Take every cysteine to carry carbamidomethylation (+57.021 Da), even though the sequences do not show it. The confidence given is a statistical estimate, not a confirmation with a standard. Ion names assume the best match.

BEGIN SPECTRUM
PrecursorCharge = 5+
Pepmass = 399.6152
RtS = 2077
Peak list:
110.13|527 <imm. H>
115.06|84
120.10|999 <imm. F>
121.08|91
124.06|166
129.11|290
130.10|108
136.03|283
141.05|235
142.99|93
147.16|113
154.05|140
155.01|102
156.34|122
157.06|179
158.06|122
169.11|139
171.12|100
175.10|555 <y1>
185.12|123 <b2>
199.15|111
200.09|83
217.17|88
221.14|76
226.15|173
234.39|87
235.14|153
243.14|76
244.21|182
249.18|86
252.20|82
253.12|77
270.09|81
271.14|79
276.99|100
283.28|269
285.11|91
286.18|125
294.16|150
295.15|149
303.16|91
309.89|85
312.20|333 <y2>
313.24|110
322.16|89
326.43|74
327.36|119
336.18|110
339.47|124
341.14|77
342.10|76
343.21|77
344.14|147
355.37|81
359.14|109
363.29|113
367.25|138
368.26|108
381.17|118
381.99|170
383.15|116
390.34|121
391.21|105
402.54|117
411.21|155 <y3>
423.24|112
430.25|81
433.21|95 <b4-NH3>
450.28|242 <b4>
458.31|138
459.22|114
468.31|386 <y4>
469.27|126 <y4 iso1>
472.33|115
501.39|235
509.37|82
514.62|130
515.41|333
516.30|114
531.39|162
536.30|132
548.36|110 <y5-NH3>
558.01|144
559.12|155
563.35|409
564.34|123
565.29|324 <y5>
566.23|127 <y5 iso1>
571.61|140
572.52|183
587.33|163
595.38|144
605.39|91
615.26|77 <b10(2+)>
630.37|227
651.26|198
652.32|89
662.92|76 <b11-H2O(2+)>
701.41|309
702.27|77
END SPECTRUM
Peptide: SPQHFHRPELLSPGVHR
Posterior probability: 99%
Not ruled out: none
Calculated monoisotopic mass: 1993.0395 Da
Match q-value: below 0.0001
From protein: Actin-binding LIM protein 1 (Ablim1, Q8K4G5)
Precursor neutral mass: 1993.040 Da

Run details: The sample was sourced from Mus musculus. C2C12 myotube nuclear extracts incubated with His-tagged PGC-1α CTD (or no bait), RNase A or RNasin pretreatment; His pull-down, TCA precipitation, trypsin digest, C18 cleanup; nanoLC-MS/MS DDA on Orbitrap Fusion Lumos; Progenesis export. The proteins had been digested by trypsin. Fragment tolerance: 0.5 m/z.